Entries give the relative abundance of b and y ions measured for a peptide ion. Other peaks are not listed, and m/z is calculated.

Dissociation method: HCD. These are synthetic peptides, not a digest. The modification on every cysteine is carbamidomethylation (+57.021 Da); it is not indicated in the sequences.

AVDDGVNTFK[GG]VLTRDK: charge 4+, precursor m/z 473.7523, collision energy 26
[147.113:60] "y1"
[171.113:250] "b2"
[286.140:40] "b3"
[316.690:40] "y5++"
[366.224:40] "y6++"
[445.917:30] "y10+++"
[458.188:50] "b5"
[487.293:110] "y7++"
[497.947:70] "y12+++"
[519.289:120] "y4"
[560.827:180] "y8++"
[574.632:90] "y14+++"
[611.351:270] "y9++"
[632.373:90] "y5"
[668.373:999] "y10++"
[717.907:120] "y11++"
[731.441:80] "y6"
[746.418:689] "y12++"
[803.931:130] "y13++"
[861.444:80] "y14++"

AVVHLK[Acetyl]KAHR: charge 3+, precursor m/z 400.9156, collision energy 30
[171.113:240] "b2"
[175.119:280] "y1"
[192.111:10] "y3++"
[312.178:110] "y2"
[341.211:90] "y5++"
[383.215:180] "y3"
[397.753:220] "y6++"
[407.240:50] "b4"
[466.283:999] "y7++"
[511.310:210] "y4"
[515.817:949] "y8++"
[520.324:70] "b5"
[565.351:190] "y9++"
[681.415:290] "y5"
[690.430:10] "b6"
[794.500:390] "y6"
[931.558:20] "y7"

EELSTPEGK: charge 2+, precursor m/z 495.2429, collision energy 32
[204.134:270] "y2"
[259.092:250] "b2"
[333.177:70] "y3"
[430.230:999] "y4"
[531.277:350] "y5"
[618.309:639] "y6"
[731.393:400] "y7"

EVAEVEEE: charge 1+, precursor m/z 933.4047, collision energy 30
[148.060:140] "y1"
[229.118:519] "b2"
[277.103:120] "y2"
[300.155:719] "b3"
[406.146:90] "y3"
[429.198:999] "b4"
[505.214:70] "y4"
[528.266:210] "b5"
[657.309:110] "b6"

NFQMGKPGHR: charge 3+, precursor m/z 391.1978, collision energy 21
[175.119:110] "y1"
[233.630:230] "y4++"
[262.119:190] "b2"
[326.188:220] "y6++"
[369.199:50] "y3"
[390.177:110] "b3"
[391.708:939] "y7++"
[455.737:999] "y8++"
[466.252:639] "y4"
[529.272:529] "y9++"
[651.369:100] "y6"
[782.409:30] "y7"

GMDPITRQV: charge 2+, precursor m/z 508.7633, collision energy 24
[118.086:20] "y1"
[189.069:290] "b2"
[246.145:30] "y2"
[304.096:450] "b3"
[357.219:999] "y6++"
[401.149:50] "b4"
[402.246:100] "y3"
[414.732:519] "y7++"
[450.224:90] "b8++"
[503.294:270] "y4"
[514.233:30] "b5"
[615.281:40] "b6"
[616.378:120] "y5"
[713.430:999] "y6"
[771.382:30] "b7"
[828.457:430] "y7"
[899.440:30] "b8"

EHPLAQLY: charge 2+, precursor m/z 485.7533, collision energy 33
[182.081:999] "y1"
[267.109:430] "b2"
[274.645:30] "b5++"
[295.165:240] "y2"
[338.674:50] "b6++"
[364.162:80] "b3"
[477.246:230] "b4"
[548.283:529] "b5"
[676.341:859] "b6"
[704.398:10] "y6"
[789.425:170] "b7"

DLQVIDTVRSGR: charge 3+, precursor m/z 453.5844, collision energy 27
[175.119:20] "y1"
[229.118:160] "b2"
[338.198:150] "y6++"
[357.177:90] "b3"
[395.712:160] "y7++"
[452.254:509] "y8++"
[456.245:20] "b4"
[501.788:989] "y9++"
[565.817:999] "y10++"

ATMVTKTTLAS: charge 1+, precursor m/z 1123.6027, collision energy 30
[304.133:476] "b3"
[403.201:714] "b4"
[504.249:872] "b5"
[620.361:428] "y6"
[632.344:380] "b6"
[721.409:428] "y7"
[733.391:999] "b7"
[820.477:159] "y8"
[834.439:634] "b8"
[947.523:634] "b9"
[1018.560:666] "b10"

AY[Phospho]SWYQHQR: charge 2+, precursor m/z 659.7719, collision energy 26
[175.119:240] "y1"
[303.178:420] "y2"
[315.074:599] "b2"
[366.183:60] "y5++"
[402.106:539] "b3"
[440.236:609] "y3"
[459.222:160] "y6++"
[502.738:969] "y7++"
[568.295:679] "y4"
[588.185:190] "b4"
[624.253:370] "y8++"
[731.358:999] "y5"
[751.249:120] "b5"
[879.307:70] "b6"
[917.438:400] "y6"
[1004.470:579] "y7"
[1016.366:170] "b7"
[1144.425:100] "b8"
[1247.499:20] "y8"

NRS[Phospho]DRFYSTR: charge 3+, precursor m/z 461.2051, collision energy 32
[175.119:310] "y1"
[271.151:90] "b2"
[276.167:80] "y2"
[337.169:40] "y5++"
[355.143:160] "b5++"
[363.199:549] "y3"
[415.219:999] "y6++"
[438.150:80] "b3"
[472.733:460] "y7++"
[526.262:569] "y4"
[553.177:40] "b4"
[673.330:529] "y5"

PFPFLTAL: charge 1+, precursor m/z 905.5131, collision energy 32
[203.139:30] "y2"
[245.128:999] "b2"
[304.187:30] "y3"
[342.181:300] "b3"
[417.271:20] "y4"
[489.250:200] "b4"
[602.334:140] "b5"
[661.392:270] "y6"
[703.381:50] "b6"
[774.419:70] "b7"
[808.460:50] "y7"